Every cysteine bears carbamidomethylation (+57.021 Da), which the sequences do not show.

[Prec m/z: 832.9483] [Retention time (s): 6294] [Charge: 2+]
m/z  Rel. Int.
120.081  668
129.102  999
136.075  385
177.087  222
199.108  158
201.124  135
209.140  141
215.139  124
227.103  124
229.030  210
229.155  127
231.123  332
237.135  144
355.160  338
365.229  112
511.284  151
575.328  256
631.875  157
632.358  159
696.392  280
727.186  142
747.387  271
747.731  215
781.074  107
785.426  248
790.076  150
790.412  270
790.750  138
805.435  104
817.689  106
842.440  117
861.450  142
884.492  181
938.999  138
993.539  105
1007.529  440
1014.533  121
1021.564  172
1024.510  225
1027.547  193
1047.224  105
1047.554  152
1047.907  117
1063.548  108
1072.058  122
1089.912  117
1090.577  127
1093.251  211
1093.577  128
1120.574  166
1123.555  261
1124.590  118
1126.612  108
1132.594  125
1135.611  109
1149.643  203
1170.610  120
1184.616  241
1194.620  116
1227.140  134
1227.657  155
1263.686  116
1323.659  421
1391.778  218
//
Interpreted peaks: [(229.155, "y2"), (861.450, "b8"), (1024.510, "b9"), (1194.620, "b11"), (1323.659, "b12"), (511.284, "b5-NH3"), (120.081, "immonium F"), (136.075, "immonium Y")]
Assignment: KQLSAFGEYVAEILP [very likely, 90%]
Modifications: none | Calculated monoisotopic mass: 1663.8821 Da | Error: -0.0 ppm | Explained intensity: 18% | Bonds covered: 5 of 14 | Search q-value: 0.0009 | Organism: Homo sapiens | Observed mass: 1663.882 Da | Order not shown by the fragments: K1-E8, V10-A11, L14-P15

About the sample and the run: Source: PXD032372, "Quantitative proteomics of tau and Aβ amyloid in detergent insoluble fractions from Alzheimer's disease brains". The biological source of the sample is Homo sapiens. Experimental condition: material: frontal cortex; clinical group: Alzheimer's disease. The digestion used Lys-N. Mass spectrometer: Orbitrap Eclipse. Fragmentation method: HCD.